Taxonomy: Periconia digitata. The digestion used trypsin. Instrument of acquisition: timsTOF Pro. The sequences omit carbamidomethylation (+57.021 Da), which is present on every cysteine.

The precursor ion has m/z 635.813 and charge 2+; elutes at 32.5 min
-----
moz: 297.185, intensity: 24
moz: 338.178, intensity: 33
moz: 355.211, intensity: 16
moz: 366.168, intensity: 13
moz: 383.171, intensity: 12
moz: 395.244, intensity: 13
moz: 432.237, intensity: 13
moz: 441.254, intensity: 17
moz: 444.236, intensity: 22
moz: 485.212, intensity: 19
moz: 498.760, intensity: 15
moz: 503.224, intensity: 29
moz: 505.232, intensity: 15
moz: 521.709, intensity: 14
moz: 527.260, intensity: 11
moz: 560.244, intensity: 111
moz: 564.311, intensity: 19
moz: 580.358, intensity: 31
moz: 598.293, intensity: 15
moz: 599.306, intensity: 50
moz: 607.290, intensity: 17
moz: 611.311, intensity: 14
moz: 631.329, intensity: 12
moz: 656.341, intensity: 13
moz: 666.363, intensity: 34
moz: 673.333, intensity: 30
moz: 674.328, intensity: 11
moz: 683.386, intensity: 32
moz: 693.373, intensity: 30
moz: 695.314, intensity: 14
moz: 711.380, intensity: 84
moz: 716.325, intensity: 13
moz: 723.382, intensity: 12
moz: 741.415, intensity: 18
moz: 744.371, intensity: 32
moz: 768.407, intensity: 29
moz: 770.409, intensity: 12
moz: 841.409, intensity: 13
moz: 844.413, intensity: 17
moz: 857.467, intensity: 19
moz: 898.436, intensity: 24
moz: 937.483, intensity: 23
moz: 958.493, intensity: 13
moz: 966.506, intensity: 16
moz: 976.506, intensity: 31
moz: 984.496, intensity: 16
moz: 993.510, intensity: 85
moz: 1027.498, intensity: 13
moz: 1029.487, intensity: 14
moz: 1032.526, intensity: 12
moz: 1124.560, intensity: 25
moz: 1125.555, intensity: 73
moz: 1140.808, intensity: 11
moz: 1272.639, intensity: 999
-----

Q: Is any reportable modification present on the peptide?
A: No reportable modification.

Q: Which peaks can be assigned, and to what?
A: y5 (503.224); b6 (527.260); y6 (560.244); b7 (598.293); y7 (673.333); a8 (683.386); b8-H2O (693.373); b8 (711.380); y8 (744.371); b9 (768.407); y9 (841.409); y10 (898.436); b12 (993.510); y11 (1029.487); b13 (1124.560)

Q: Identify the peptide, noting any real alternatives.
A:
1. LGAMGPALGPAGMQ, near certain, 99%

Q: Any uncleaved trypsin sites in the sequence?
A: No missed sites.